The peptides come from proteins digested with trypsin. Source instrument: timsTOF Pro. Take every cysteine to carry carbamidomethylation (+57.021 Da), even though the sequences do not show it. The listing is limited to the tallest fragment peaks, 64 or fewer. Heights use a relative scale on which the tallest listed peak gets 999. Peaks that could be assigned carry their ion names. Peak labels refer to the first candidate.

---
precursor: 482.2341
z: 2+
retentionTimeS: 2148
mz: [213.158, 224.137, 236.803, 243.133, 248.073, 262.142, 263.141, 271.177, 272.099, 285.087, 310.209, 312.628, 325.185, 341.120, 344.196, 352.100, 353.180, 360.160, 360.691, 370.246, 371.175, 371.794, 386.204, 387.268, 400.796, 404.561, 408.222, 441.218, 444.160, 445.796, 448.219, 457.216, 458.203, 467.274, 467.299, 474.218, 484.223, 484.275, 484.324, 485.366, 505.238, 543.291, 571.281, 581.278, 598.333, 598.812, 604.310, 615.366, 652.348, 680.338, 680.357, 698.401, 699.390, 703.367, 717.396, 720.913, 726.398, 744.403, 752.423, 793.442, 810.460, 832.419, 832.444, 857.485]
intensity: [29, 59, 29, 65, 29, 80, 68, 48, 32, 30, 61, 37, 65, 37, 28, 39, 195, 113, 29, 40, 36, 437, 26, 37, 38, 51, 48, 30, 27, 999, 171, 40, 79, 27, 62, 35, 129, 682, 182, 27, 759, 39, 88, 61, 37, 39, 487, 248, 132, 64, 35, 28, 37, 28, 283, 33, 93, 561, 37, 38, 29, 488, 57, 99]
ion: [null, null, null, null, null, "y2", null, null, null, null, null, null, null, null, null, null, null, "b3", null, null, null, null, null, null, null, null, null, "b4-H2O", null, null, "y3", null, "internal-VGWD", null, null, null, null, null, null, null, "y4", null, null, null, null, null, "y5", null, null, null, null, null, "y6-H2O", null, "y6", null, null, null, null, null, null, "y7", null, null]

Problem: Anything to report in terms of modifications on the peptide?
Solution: No reportable modification.

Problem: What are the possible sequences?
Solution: MDLVGWDK - very high, 99%

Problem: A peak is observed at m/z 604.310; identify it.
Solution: Ion: y5. m/z: 604.310. Corresponds to the last 5 residues (VGWDK), charge 1+.

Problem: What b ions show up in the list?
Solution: b3.